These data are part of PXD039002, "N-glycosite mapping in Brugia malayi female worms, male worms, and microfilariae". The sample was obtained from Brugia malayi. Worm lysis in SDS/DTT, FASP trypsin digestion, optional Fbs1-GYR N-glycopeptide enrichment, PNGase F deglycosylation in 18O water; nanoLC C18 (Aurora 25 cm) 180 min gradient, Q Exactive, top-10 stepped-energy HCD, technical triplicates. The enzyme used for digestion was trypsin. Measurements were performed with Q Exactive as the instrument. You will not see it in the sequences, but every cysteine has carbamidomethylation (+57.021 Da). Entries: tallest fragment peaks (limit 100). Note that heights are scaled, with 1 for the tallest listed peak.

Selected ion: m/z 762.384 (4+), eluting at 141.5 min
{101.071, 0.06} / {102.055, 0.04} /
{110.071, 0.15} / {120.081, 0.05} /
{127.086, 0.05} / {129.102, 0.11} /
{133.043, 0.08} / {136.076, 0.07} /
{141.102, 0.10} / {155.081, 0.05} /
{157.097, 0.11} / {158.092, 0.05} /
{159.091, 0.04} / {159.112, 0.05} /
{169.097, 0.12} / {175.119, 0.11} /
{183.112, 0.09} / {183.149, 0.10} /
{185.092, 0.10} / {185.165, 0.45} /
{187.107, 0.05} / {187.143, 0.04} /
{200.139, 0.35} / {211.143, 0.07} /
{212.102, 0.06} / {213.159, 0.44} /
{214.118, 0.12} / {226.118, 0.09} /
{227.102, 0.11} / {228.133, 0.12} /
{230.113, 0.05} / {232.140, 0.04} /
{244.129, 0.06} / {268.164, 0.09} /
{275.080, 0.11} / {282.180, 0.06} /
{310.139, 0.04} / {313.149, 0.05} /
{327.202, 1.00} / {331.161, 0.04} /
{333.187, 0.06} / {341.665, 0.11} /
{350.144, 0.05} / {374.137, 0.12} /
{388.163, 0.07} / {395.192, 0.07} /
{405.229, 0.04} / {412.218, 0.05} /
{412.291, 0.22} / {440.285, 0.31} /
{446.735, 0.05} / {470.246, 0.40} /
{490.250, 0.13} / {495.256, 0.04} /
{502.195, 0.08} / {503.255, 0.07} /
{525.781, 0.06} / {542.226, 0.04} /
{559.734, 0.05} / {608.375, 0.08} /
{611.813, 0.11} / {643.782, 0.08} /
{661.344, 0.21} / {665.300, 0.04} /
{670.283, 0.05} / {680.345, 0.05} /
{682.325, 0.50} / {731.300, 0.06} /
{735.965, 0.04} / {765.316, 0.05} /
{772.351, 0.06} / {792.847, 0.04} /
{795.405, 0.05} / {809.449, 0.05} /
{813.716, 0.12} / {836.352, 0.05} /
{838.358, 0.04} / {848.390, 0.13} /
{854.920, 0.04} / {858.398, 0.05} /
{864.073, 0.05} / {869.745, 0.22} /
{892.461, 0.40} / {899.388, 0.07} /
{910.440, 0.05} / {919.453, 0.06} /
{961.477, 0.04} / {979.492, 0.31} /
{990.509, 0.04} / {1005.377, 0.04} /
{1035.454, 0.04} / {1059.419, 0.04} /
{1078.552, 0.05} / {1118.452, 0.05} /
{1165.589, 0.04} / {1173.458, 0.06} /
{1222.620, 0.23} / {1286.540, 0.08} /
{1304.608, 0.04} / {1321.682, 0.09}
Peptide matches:
* IVNIPAPEM[Oxidation]QTQCNIVGSVSPIPDHTGR [secure]
Share of listed intensity explained: 81%
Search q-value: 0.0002
Stretches of unproven order: I1-V2, P5-A6, P7-Q12, C13-I15, P23-D24
Peak assignments:
immonium Q	101.071
immonium E	102.055
immonium H	110.071
internal VG-CO	129.102
immonium C(cam)	133.043
internal PA-CO	141.102
internal VG	157.097
y1-NH3	158.092
internal SV-CO	159.112
internal PA	169.097
y1	175.119
internal IP-CO	183.149
internal SP	185.092
a2	185.165
internal SV	187.107
internal NI-CO	200.139
internal IP	211.143
internal QT-H2O	212.102
b2	213.159
internal VN	214.118
internal VGS-H2O	226.118
internal PE	227.102
internal NI	228.133
internal QT	230.113
y2	232.140
internal VGS	244.129
internal CN	275.080
internal IPA	282.180
b3	327.202
internal GSVS	331.161
y3	333.187
y6^2+	341.665
internal PDH	350.144
internal PEM[Oxidation]	374.137
internal CNI	388.163
internal PAPE	395.192
a4	412.291
b4	440.285
y8^2+	446.735
y4	470.246
y9^2+	490.250
internal PEM[Oxidation]Q	502.195
internal PAPEM[Oxidation]	542.226
b6	608.375
y12^2+	611.813
y13^2+	661.344
y6-NH3	665.300
internal PAPEM[Oxidation]Q	670.283
y6	682.325
internal PEM[Oxidation]QTQ	731.300
y7	795.405
y22^3+	813.716
y16^2+	854.920
y24^3+	869.745
y8	892.461
y17-NH3^2+	910.440
y9-H2O	961.477
y9	979.492
y10	1078.552
y11	1165.589
y12	1222.620
y13	1321.682